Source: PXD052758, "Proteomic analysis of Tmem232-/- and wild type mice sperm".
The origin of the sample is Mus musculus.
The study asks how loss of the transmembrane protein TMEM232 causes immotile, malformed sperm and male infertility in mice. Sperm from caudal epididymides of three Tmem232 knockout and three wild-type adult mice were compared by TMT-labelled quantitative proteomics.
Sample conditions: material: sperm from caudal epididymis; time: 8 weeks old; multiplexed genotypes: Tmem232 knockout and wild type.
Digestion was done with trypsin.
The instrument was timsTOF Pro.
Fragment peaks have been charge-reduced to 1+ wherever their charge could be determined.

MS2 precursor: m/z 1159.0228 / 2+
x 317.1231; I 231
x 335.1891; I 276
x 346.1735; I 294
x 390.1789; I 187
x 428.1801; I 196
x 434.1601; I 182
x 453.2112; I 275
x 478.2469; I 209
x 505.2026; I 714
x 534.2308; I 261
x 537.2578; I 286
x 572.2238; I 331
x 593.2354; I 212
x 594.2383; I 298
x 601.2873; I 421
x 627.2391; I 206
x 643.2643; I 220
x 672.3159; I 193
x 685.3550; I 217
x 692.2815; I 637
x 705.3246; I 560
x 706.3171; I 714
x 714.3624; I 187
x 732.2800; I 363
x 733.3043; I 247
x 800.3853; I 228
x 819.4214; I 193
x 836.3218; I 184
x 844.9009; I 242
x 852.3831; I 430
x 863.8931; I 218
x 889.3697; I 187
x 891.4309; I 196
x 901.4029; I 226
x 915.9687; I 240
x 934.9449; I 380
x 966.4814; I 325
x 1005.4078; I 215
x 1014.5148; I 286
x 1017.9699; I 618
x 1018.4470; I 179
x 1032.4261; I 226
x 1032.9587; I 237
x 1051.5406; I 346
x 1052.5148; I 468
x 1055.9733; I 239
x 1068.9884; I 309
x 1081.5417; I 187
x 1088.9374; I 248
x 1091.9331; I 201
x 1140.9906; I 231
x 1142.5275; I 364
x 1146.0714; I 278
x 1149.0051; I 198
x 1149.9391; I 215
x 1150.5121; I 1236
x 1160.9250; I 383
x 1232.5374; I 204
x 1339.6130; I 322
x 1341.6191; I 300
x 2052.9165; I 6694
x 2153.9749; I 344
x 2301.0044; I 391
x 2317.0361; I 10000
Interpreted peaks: 390.18 [y3 +HAY]; 505.20 [y4 +N[Deamidated]]; 705.32 [y6 +IS]; 852.38 [y7 +F]; 1052.51 [y9 +SL]; 1339.61 [y12 +ASE]; 2052.92 [y20]; 2153.97 [y21 +T]; 692.28 [b6]; 1032.96 [b20++]; 1017.97 [y20-H2O++]; 1018.45 [y20-NH3++]; 1068.99 [y21-NH3++]; 889.37 [b9-H2O]; 1032.43 [b11-NH3]; 1150.51 [prec-NH3++]; 2317.04 [prec]; 428.18 [internal PSNE]; 453.21 [internal ISN[Deamidated]H]
Plausible peptides:
  YTPSNESGAAASESLFISN[Deamidated]HAY: good
Modified residues: deamidation on N19 | Chemical formula: C101H145N25O38 | Calculated monoisotopic mass: 2316.0182 Da | Matched intensity: 66% | Backbone bonds with an ion: 10 of 21 | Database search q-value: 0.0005 | From protein: Fructose-bisphosphate aldolase (Aldoart2, A6ZI47) | Precursor neutral mass: 2316.031 Da